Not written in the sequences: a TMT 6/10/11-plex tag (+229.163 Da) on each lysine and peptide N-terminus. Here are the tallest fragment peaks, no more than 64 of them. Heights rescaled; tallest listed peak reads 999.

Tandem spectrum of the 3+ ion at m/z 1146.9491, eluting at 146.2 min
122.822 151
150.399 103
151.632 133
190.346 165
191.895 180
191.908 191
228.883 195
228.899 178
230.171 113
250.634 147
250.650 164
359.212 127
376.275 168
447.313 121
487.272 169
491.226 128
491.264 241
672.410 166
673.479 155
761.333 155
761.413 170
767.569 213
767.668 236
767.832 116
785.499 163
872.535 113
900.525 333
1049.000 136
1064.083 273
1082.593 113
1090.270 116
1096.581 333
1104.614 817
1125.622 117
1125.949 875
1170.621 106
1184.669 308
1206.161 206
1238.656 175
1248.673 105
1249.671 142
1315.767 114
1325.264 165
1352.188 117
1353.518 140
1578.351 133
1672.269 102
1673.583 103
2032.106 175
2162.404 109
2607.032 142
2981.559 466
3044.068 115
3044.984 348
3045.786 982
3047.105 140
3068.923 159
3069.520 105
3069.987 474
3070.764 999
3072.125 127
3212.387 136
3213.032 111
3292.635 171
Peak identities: y1 +K at 376.275; y2 +A at 447.313; y4 +IL at 673.479; y9 at 1248.673; y17²⁺ at 1082.593; y24 at 2981.559; b1 +E at 359.212; b4 +VTL at 672.410; b5 +L at 785.499; b6 +D at 900.525; y6-NH3 at 872.535; y9-CH4SO at 1184.669; cleaved tag at 230.171; y9 13C at 1249.671
Leading candidate: EVTLLDM[Oxidation]IDRPLGTYLDPDM[Oxidation]TDILAK
P(correct): 90%
Theoretical neutral mass: 3437.8079 Da
Mass error: +5.1 ppm
Bonds covered: 10 of 25
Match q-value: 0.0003

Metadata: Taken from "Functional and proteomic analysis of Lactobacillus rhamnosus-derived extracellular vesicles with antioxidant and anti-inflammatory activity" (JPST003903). organism=Lacticaseibacillus rhamnosus. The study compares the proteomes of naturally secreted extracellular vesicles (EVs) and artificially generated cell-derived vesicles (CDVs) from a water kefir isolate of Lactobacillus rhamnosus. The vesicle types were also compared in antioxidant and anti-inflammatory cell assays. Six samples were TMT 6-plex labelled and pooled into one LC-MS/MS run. Recorded for this sample: strain: BS-Pro-8 (KCTC 15876BP); material: bacterial vesicles (extracellular vesicles and cell-derived vesicles, pooled); method: TMT 6-plex, nano-LC C18, Orbitrap Exploris 480; tmt channels: extracellular vesicles and cell-derived vesicles. The peptides result from digestion with trypsin. Dissociation method: HCD.